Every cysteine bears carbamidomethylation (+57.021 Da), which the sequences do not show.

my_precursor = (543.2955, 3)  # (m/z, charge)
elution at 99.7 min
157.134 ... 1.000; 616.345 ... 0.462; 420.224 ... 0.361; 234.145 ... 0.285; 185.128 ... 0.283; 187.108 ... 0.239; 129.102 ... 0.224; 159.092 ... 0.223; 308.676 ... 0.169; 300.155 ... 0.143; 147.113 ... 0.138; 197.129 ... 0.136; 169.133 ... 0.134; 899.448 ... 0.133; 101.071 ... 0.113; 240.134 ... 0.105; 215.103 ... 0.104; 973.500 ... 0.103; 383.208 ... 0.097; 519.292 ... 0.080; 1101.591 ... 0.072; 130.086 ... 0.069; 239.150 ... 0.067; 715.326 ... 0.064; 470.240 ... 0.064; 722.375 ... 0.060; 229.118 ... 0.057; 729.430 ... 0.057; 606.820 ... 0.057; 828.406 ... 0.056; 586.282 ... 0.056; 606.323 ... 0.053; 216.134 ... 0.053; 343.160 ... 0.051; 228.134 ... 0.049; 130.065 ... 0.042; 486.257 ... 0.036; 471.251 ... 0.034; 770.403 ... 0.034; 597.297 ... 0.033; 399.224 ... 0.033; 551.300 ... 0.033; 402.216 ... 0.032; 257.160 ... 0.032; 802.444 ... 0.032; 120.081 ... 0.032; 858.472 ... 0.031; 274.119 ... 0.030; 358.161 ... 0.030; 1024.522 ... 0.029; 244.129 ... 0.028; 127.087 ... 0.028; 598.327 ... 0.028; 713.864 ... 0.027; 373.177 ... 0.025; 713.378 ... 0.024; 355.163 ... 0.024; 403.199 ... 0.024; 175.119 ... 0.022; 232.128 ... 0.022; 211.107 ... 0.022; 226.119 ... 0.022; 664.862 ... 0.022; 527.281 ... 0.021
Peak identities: 101.071 Q immonium, 129.102 y1-H2O, 130.086 y1-NH3, 147.113 y1, 157.134 a2, 159.092 W immonium, 169.133 PV-CO internal, 185.128 b2, 187.108 DV-CO internal, 197.129 PV internal, 215.103 DV internal, 216.134 y2-H2O, 228.134 VQ internal, 229.118 LD internal, 234.145 y2, 244.129 KD internal, 257.160 QK internal, 274.119 WS internal, 300.155 b3, 308.676 y5++, 343.160 DVQ internal, 358.161 DEL internal, 383.208 PVW internal, 399.224 b4, 402.216 y3-H2O, 403.199 y3-NH3, 420.224 y3, 470.240 PVWS internal, 486.257 KDEL internal, 519.292 y4, 527.281 b5, 551.300 y9++, 606.323 y10-H2O++, 606.820 y10-NH3++, 616.345 y5, 664.862 y11++, 713.378 y12-H2O++, 713.864 y12-NH3++, 722.375 y12++, 729.430 y6, 770.403 b7, 858.472 y7, 899.448 b8, 973.500 y8, 1101.591 y9
Possible identities:
  ALDVQKDELPVWSK 99%
Chemical formula: C74H118N18O23; Share of listed intensity explained: 88%; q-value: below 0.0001; From protein: Parkin-co-regulated gene product (PACRG, B1B601); Residues: 51-64; Species: Chlamydomonas reinhardtii; Precursor neutral mass: 1626.865 Da; Order not shown by the fragments: A1-L2

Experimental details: The analysed material came from Chlamydomonas reinhardtii. Experimental condition: strain: 21gr (CC-1690, mt+); genotype: wild type; material: cilia. The enzyme used for digestion was trypsin. The instrument was Q Exactive HF, and the fragmentation method was HCD.